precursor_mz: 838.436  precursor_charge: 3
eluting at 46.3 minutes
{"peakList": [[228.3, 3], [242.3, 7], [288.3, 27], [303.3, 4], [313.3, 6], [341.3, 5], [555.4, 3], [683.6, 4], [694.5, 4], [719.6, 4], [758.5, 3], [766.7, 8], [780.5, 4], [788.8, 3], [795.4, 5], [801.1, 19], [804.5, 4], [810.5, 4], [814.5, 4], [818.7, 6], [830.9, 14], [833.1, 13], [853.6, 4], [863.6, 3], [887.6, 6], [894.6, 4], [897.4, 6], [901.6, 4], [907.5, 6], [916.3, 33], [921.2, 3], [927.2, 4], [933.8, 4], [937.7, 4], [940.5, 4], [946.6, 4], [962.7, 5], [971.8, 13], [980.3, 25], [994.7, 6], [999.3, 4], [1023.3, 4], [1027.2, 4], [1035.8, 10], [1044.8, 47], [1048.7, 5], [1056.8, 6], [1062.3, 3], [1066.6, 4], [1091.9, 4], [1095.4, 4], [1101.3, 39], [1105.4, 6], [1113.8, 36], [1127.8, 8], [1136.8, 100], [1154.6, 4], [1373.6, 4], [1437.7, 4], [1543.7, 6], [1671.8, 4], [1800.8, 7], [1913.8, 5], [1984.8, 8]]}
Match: LKAIEQGIEQEEVQNRSSADLR, almost certain, 99%
Modifications: none; Theoretical neutral mass: 2512.2881 Da; Bond coverage: 12 of 21; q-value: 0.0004; Protein match: Syntaxin-1B (STX1B, A0A6J0UUL9); Position in protein: 92-113
Fragment ions: b2+ at 242.3, y2+ at 288.3, b3+ at 313.3, b5+ at 555.4, b6+ at 683.6, y13++ at 766.7, y21+++ at 801.1, y7+ at 804.5, y14++ at 830.9, b8+ at 853.6, y15++ at 887.6, y8-NH3+ at 901.6, y16++ at 916.3, b16++ at 933.8, y17++ at 980.3, y18-H2O++ at 1035.8, y18++ at 1044.8, y19++ at 1101.3, b20++ at 1113.8, y20++ at 1136.8

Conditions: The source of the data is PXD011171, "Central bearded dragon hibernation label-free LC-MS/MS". Taxonomy: Pogona vitticeps. Enzyme used for proteolysis: trypsin. Analysis was carried out on Orbitrap Fusion Lumos. Low-resolution MS/MS; allow 0.5 m/z on fragment masses.